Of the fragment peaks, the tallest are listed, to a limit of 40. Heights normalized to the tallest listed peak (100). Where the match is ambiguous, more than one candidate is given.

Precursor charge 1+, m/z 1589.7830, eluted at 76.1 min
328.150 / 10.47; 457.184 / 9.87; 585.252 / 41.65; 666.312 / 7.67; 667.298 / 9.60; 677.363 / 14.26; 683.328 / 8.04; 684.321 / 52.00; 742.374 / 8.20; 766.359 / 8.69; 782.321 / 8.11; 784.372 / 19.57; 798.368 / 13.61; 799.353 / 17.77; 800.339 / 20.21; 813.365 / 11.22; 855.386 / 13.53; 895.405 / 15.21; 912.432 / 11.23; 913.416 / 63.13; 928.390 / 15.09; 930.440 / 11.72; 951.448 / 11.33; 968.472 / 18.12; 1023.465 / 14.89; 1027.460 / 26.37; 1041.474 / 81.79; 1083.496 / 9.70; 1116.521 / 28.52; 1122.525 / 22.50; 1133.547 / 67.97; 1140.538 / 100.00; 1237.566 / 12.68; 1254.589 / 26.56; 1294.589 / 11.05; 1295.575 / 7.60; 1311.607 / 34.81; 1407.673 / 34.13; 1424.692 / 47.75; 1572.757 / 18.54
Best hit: IDLDPETEQVNGLF (prob. 99%)
Calculated monoisotopic mass: 1588.7621 Da
Intensity explained: 76%
Protein match: C-1-tetrahydrofolate synthase, cytoplasmic (MTHFD1, P11586)
Location: 922-935
Taxon: Homo sapiens
Precursor neutral mass: 1588.776 Da
Order not shown by the fragments: I1-D4, P5-E6
Fragment matches: {"328.150": "PET internal", "585.252": "PETEQ internal", "677.363": "y6", "683.328": "b6", "684.321": "PETEQV internal", "766.359": "b7-H2O", "784.372": "b7", "895.405": "b8-H2O", "913.416": "b8", "1023.465": "b9-H2O", "1041.474": "b9", "1116.521": "y10-NH3", "1122.525": "b10-H2O", "1133.547": "y10", "1140.538": "b10", "1237.566": "b11-NH3", "1254.589": "b11", "1294.589": "b12-NH3", "1311.607": "b12", "1407.673": "b13-NH3", "1424.692": "b13", "1572.757": "p-NH3"}

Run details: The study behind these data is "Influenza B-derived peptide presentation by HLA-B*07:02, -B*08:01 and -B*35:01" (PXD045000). The specimen is from Homo sapiens. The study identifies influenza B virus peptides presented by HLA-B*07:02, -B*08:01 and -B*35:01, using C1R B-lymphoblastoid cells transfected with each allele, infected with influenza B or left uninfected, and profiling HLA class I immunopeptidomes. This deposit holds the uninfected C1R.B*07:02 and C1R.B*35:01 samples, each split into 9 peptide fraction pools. Conditions of this sample: strain: C1R.B*35:01; material: B-lymphoblastoid cells; genotype: transfected with HLA-B*35:01; treatment: uninfected; extract: HLA class I peptides immunopurified with W6/32 antibody; fraction: pool 2. The peptides went into the measurement without being digested by a protease. What were the spectra measured on? Q Exactive.